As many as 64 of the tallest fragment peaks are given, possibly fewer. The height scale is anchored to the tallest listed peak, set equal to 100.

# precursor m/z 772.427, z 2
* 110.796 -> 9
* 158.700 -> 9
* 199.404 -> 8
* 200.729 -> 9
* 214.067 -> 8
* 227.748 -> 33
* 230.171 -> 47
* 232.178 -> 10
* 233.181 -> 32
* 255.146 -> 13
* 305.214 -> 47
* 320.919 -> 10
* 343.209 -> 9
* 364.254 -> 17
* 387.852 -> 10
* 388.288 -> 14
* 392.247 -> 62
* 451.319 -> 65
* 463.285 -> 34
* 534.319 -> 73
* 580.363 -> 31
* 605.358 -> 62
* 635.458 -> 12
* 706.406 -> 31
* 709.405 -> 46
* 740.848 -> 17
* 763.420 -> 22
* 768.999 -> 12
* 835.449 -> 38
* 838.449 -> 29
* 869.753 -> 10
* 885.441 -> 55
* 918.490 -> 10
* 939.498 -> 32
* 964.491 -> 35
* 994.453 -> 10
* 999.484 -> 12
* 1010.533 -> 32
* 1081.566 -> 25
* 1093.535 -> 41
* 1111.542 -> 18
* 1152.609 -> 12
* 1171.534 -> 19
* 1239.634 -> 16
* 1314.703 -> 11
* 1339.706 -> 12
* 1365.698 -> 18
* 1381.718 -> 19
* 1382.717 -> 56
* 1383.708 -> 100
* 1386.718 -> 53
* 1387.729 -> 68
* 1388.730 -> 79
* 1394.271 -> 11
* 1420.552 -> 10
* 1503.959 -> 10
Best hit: (+304.21)-SAAATEEEK(+304.21) [high, 99%]
Mods: a TMTpro tag on the N-terminus and a TMTpro tag on K9
Calculated mass: 1542.8386 Da
Matched intensity: 46%
Source protein: ATP-dependent RNA helicase DHX29 (DHX29, Q7Z478)
Residues: 347-355
Observed mass: 1542.839 Da
Annotated peaks:
intact tag	305.214
a1	364.254
b1	392.247
y1	451.319
b2	463.285
b3	534.319
y2	580.363
b4	605.358
b5	706.406
y3	709.405
prec-H2O++	763.420
b6	835.449
y4	838.449
y5	939.498
b7	964.491
y6	1010.533
y7	1081.566
b8	1093.535
y8	1152.609

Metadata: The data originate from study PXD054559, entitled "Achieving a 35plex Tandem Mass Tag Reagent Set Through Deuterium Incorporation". The sample was sourced from Homo sapiens. Digested with trypsin. Precursor fragmentation: HCD.